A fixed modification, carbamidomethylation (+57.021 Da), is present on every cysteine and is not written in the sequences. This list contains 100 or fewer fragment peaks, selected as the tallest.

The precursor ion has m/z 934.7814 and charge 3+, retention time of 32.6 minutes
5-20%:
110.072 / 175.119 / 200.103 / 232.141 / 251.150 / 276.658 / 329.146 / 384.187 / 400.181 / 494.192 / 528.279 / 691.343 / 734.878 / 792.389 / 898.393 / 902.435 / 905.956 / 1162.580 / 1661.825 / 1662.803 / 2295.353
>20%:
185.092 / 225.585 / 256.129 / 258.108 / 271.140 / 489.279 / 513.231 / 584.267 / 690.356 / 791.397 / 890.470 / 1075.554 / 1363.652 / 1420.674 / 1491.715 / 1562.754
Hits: {"(ac)-AAAQEADGAGSAVVAAGGGSSGQVTSNGSIGR": 0.99}
Modified residues: acetylation on the N-terminus
Formula: C111H184N38O47
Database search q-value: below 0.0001
Species: Mus musculus
Neutral mass: 2801.322 Da
Peaks accounted for:
- 175.119: y_1
- 185.092: b_2
- 200.103: internal-AQ
- 232.141: y_2
- 256.129: b_3
- 258.108: internal-QE
- 271.140: internal-AAQ
- 329.146: internal-AQE
- 384.187: b_4
- 400.181: internal-AAQE
- 489.279: y_5
- 513.231: b_5
- 584.267: b_6
- 690.356: y_7
- 791.397: y_8
- 890.470: y_9
- 1075.554: y_11
- 1162.580: y_12
- 1363.652: y_15
- 1420.674: y_16
- 1491.715: y_17
- 1562.754: y_18
- 1661.825: y_19

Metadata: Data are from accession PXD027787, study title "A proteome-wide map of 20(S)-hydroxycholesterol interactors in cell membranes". The sample is from Mus musculus. Experimental condition: strain: NIH3T3; material: cell lysate; extract: biotinylated 20(S)-hydroxycholesterol probe pulldown. Proteins were subjected to digestion with trypsin. For these spectra the fragmentation method was HCD.